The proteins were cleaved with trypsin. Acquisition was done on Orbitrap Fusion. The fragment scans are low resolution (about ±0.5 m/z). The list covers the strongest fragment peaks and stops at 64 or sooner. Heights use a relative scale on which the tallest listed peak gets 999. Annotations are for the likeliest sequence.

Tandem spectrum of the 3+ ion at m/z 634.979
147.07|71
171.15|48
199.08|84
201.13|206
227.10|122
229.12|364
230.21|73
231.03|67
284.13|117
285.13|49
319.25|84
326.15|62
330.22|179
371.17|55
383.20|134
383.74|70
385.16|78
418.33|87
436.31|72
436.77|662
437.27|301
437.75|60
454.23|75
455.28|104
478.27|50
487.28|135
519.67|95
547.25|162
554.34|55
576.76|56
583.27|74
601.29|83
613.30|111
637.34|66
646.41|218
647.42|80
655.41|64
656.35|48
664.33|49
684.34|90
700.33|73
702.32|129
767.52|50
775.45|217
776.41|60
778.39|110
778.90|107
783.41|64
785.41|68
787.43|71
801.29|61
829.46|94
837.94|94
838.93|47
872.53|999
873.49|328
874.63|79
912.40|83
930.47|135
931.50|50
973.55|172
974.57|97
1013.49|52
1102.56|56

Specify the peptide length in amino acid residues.
It has 18 residues.

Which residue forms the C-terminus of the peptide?
It is lysine (K).

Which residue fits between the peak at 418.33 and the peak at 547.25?
The gap is 128.92, which matches glutamate (E), residue mass 129.04.

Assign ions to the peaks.
147.07 = y1, 319.25 = y3, 418.33 = y4, 547.25 = y5, 646.41 = y6, 775.45 = y7, 872.53 = y8, 436.77 = y8(2+), 973.55 = y9, 487.28 = y9(2+), 1102.56 = y10, 787.43 = y15(2+), 837.94 = y16(2+), 229.12 = b2, 330.22 = b3, 613.30 = b6, 700.33 = b7, 801.29 = b8, 930.47 = b9, 478.27 = y9-H2O(2+), 778.39 = y15-H2O(2+), 783.41 = b8-H2O, 912.40 = b9-H2O, 1013.49 = b10-H2O, 201.13 = a2 or y2-NH3, 647.42 = y6 13C, 776.41 = y7 13C, 873.49 = y8 13C, 931.50 = b9 13C, 974.57 = y9 13C

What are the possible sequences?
{"VETPGESTETPEVEVTAK": "very high"}

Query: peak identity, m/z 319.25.
The peak at m/z 319.25 belongs to y3, i.e. the last 3 residues (TAK), charge 1+.

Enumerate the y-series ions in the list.
y1, y3, y4, y5, y6, y7, y8, y9, y10, y15 and y16.

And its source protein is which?
DNA repair and recombination protein RadA (radA, A9A3M0), residues 347 to 364.

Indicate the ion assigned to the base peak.
Ion: y8. m/z: 872.53. Corresponds to the last 8 residues (PEVEVTAK), charge 1+.